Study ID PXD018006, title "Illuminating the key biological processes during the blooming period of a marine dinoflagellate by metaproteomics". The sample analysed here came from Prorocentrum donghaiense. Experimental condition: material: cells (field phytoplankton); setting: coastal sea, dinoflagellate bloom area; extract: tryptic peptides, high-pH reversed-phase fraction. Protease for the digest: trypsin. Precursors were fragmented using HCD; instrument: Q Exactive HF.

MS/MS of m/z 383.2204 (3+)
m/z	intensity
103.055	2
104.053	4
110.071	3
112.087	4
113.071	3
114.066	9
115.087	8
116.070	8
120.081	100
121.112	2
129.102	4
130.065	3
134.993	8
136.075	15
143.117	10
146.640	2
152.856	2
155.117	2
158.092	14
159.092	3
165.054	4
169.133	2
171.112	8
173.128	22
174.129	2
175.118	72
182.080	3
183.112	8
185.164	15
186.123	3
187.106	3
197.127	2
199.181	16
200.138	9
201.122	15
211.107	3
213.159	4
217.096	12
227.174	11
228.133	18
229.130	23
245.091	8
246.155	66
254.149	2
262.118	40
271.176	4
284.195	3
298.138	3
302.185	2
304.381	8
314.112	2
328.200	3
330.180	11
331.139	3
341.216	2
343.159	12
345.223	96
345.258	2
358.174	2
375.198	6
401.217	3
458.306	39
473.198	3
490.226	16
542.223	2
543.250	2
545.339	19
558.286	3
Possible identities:
1. FNLDLSLVAR: 99%
Molecular formula: C52H86N14O15
Calculated mass: 1146.6397 Da
Precursor error: -0.3 ppm
Matched intensity: 77%
Backbone bonds with an ion: 8 of 9
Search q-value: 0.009
Precursor neutral mass: 1146.639 Da
Residues the ladder does not order: F1-N2
Fragment annotation: y1 +R 175.118 | y2 +A 246.155 | y3 +V 345.223 | y4 +L 458.306 | y5 +S 545.339 | b2 +FN 262.118 | b3 +L 375.198 | b4 +D 490.226 | y1-NH3 158.092 | y2-NH3 229.130 | y3-NH3 328.200 | b2-NH3 245.091 | b3-NH3 358.174 | b4-NH3 473.198 | VA-CO internal 143.117 | VA internal 171.112 | LS-CO internal 173.128 | LS-H2O internal 183.112 | LV-CO internal 185.164 | NL-CO internal 200.138 | LS internal 201.122 | LV internal 213.159 | NL internal 228.133 | LVA internal 284.195 | NLD internal 343.159 | imm R-NH3 112.087 | imm F 120.081